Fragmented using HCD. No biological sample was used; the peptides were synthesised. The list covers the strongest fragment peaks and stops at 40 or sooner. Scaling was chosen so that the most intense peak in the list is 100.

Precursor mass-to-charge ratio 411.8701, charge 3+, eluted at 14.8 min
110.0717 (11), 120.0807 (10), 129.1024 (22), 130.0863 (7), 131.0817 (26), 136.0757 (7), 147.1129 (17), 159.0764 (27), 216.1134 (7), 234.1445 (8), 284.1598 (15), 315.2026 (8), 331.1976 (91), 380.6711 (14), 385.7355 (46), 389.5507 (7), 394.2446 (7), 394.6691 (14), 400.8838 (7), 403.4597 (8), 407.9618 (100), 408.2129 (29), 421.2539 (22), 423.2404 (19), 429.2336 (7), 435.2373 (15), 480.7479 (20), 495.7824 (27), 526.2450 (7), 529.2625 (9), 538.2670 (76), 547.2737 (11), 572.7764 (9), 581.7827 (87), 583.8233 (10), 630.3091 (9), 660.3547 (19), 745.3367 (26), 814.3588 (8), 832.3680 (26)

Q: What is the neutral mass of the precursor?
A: 1232.588 Da, obtained as 3 × (m/z − 1.00728).

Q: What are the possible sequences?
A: ASDDGKLTDPSK
Posterior probability: 99%

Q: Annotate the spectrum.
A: 147.1129: y1 +K | 234.1445: y2 +S | 331.1976: y3 +P | 547.2737: y5 +TD | 660.3547: y6 +L | 423.2404: y8++ +GK | 538.2670: y10++ +DD | 581.7827: y11++ +S | 159.0764: b2 +AS | 129.1024: y1-H2O | 130.0863: y1-NH3 | 529.2625: y5-H2O | 572.7764: y11-H2O++ | 131.0817: a2

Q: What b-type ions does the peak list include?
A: b2.

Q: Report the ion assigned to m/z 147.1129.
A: m/z 147.1129 corresponds to y1, i.e. the last residue (K), charge 1+.

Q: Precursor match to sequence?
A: Expected m/z 411.8701; deviation 0.0 ppm.

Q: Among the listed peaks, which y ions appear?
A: y1, y2, y3, y5, y6, y8, y10 and y11.